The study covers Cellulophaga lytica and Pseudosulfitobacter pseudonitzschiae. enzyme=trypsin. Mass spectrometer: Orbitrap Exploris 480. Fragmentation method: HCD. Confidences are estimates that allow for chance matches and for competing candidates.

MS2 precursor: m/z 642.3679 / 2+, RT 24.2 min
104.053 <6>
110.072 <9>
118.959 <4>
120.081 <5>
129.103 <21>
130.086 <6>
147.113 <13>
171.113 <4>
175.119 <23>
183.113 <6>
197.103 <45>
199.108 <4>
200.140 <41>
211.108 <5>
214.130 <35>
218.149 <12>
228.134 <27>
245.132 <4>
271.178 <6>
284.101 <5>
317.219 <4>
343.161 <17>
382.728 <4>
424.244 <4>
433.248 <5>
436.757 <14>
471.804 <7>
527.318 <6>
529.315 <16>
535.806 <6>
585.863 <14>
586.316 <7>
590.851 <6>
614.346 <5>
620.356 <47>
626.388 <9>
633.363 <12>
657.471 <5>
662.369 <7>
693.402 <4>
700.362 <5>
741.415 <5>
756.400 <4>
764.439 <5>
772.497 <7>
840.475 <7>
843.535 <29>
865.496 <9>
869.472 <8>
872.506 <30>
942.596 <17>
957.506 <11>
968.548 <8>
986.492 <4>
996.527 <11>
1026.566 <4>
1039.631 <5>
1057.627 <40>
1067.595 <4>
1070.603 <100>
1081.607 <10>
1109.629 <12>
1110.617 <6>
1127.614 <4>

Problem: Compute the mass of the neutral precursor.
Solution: 1282.721 Da. Working: subtract the proton mass 1.00728 from the m/z, then multiply by 2.

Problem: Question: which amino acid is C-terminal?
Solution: Residue: arginine (R).

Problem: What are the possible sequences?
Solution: GRPTPLAATMLR, firm, 99%

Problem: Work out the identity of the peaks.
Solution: 175.119 is y1; 662.369 is y6; 872.506 is y8; 436.757 is y8 2+; 1070.603 is y10; 535.806 is y10 2+; 214.130 is b2; 693.402 is b7; 764.439 is b8; 382.728 is b8 2+; 865.496 is b9; 433.248 is b9 2+; 996.527 is b10; 1109.629 is b11; 271.178 is y2-NH3; 197.103 is b2-NH3; 424.244 is b9-H2O 2+; 633.363 is precursor-H2O 2+; 171.113 is internal-PT-CO; 199.108 is internal-PT; 245.132 is internal-ML; 104.053 is Imm-M

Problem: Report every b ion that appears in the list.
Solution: b2, b7, b8, b9, b10 and b11.

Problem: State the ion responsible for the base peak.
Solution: m/z: 1070.603 | Ion: y10 | Description: the last 10 residues (PTPLAATMLR), charge 1+

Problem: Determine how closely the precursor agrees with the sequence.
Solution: Computed m/z 642.3663, giving +2.5 ppm error.

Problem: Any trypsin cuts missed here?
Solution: None.